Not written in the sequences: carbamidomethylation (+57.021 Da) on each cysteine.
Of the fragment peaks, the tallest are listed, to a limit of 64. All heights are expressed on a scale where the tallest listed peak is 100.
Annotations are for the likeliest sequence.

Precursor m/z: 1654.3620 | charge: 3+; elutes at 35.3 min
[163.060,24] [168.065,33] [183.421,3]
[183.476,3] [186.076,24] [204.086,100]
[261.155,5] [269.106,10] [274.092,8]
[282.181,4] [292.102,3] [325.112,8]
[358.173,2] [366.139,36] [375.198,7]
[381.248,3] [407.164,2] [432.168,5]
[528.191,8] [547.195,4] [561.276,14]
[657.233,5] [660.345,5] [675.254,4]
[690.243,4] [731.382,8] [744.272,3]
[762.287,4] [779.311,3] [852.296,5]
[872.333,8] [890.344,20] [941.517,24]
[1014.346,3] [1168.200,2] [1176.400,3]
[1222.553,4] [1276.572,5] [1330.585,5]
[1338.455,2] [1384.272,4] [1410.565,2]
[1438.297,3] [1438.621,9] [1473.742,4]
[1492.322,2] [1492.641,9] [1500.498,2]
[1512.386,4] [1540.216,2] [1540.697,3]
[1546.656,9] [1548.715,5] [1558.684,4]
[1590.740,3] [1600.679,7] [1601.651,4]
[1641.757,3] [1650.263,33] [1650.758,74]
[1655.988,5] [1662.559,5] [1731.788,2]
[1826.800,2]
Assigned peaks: HexNAc (204.09) | Y1 2+ 13C (1650.76) | HexHexNAc (366.14) | HexNAc-2H2O (168.07) | Y1 2+ (1650.26) | y9 (941.52) | HexNAc-H2O (186.08) | b7 (890.34) | y5 (561.28) | b2 (269.11) | b7-H2O (872.33) | Hex2HexNAc (528.19) | y7 (731.38) | y4 (375.20) | y3 (261.16) | y6 (660.35) | b3 (432.17) | Y0 2+ (1548.72) | y14 (1473.74) | internal-PIA (282.18) | b4 (547.20) | b5 (675.25) | b6 (762.29) | internal-VPIA (381.25) | b6-H2O (744.27) | b11 (1410.57) | Y2 3+ (1168.20) | y4-NH3 (358.17)
Peptide call: MHYDQSQPPYYNVTAM[+15.9949]NVPIAVWNGGK with an N-glycan of about 1865 Da, composition not settled
Certainty: 90%
Lower-ranked matches: none found

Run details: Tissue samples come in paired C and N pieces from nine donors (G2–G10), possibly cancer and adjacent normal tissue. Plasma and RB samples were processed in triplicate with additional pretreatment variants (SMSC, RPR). Enzyme: trypsin. Fragmented using HCD.